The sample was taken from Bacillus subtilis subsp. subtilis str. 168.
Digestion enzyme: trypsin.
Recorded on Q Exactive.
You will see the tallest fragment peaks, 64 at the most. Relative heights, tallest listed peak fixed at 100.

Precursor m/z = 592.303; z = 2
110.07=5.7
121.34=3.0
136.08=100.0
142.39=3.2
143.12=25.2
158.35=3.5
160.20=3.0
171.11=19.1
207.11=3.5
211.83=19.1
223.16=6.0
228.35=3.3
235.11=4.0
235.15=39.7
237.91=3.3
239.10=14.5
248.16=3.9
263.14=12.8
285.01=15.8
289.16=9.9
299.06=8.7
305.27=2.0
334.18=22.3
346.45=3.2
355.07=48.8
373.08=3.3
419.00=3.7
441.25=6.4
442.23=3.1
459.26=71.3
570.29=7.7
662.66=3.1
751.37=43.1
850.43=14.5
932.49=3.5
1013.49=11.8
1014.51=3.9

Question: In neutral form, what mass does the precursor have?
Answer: 1182.591 Da = 2 × (m/z − 1.00728).

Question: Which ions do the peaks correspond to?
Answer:
y2+ 248.16
y4+ 459.26
y6+ 751.37
y7+ 850.43
y8+ 1013.49
b2+ 171.11
b3+ 334.18
y4-H2O+ 441.25
y4-NH3+ 442.23
y5-H2O+ 570.29
a2+ 143.12
int AY-CO 207.11
int AY 235.11
int YV-CO 235.15
int YV 263.14
Imm-Y 136.08

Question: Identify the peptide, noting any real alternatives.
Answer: VAYVYEPNTK (prob. 99%)

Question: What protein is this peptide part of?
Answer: Endonuclease YncB (yncB, P94492), residues 166 to 175; number of other genes with the same peptide: 1.